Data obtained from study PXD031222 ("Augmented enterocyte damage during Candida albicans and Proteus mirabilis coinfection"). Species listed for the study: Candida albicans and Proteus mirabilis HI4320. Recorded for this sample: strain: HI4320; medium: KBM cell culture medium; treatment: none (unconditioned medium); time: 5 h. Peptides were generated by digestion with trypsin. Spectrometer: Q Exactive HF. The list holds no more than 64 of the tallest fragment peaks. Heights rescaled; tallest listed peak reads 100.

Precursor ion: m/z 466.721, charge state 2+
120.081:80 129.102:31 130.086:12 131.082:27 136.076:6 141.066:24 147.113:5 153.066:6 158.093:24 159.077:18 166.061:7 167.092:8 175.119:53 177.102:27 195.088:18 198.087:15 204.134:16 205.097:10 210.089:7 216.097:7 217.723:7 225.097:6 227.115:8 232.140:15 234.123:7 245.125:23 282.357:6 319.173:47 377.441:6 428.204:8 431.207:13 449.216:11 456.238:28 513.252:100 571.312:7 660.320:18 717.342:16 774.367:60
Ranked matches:
- GTGGFGHSGR | 0.99
PTMs: none; Formula: C38H57N15O13; Bond coverage: 8 of 9; Species: Proteus mirabilis; Measured neutral mass: 931.427 Da
Fragment matches: y1 (175.119) | y2 (232.140) | y3 (319.173) | y4 (456.238) | y5 (513.252) | y6 (660.320) | y7 (717.342) | y8 (774.367) | b2 (159.077) | b3 (216.097) | y1-NH3 (158.093) | b2-H2O (141.066) | b3-H2O (198.087) | a2 (131.082) | int GH-CO (167.092) | int GF-CO (177.102) | int GH (195.088) | int GF (205.097) | int HS (225.097) | immonium F (120.081)